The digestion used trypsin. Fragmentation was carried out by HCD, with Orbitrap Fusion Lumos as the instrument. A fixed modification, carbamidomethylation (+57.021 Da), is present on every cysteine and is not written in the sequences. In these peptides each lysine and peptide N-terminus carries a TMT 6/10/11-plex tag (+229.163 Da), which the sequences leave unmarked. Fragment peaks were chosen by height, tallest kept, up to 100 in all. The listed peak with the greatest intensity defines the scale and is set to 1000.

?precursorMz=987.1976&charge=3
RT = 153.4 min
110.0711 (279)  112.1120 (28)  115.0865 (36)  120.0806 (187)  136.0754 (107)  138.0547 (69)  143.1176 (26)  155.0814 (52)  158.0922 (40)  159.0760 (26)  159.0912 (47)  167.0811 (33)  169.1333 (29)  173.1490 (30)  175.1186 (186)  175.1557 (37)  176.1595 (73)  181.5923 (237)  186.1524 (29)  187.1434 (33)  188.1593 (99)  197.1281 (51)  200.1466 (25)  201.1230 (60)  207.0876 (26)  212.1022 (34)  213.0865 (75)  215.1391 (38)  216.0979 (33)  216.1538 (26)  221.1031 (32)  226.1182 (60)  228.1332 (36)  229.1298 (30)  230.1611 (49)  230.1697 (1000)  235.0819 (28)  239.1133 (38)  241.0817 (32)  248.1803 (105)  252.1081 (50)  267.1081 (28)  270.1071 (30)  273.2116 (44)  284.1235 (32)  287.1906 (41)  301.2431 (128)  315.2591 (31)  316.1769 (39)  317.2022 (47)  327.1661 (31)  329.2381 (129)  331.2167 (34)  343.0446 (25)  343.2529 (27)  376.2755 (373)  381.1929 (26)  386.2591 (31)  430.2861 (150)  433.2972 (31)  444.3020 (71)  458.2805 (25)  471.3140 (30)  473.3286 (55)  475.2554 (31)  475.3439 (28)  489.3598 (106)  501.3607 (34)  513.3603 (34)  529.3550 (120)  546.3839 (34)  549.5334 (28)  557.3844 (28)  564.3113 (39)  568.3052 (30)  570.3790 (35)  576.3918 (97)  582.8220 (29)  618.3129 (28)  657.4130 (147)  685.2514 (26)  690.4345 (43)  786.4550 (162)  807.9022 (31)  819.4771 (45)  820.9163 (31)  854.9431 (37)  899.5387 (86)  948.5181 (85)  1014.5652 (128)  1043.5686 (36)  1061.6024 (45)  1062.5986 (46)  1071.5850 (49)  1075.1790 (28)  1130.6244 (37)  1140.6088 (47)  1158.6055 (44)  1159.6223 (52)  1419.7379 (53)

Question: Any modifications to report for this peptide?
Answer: None to report.

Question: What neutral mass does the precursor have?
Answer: 2958.571 Da, i.e. (m/z − 1.00728) × 3.

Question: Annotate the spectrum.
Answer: y1 at 376.2755, y2 at 489.3598, y3 at 576.3918, y4 at 690.4345, y5 at 819.4771, y6 at 948.5181, y7 at 1061.6024, b1 at 329.2381, b2 at 430.2861, b3 at 529.3550, b4 at 657.4130, b5 at 786.4550, b6 at 899.5387, b7 at 1014.5652, b8 at 1071.5850, b11 at 1419.7379, b9-H2O at 1140.6088, b13-NH3 2+ at 820.9163, a1 at 301.2431, a3 at 501.3607, immonium H at 110.0711, immonium F at 120.0806, tag ion at 230.1697, y7 iso1 at 1062.5986

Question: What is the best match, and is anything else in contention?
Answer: VTVQELDGSFNHTLQIEENSLK
Certainty: very high, 99%

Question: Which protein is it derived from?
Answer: Autotaxin (ENPP2, A0A8D0KCC2), residues 566 to 587 (shared; other genes: 15).

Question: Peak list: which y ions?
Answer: y1, y2, y3, y4, y5, y6 and y7.

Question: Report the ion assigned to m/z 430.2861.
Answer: The peak at m/z 430.2861 is b2: the first 2 residues (VT), charge 1+.

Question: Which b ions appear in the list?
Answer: b1, b2, b3, b4, b5, b6, b7, b8 and b11.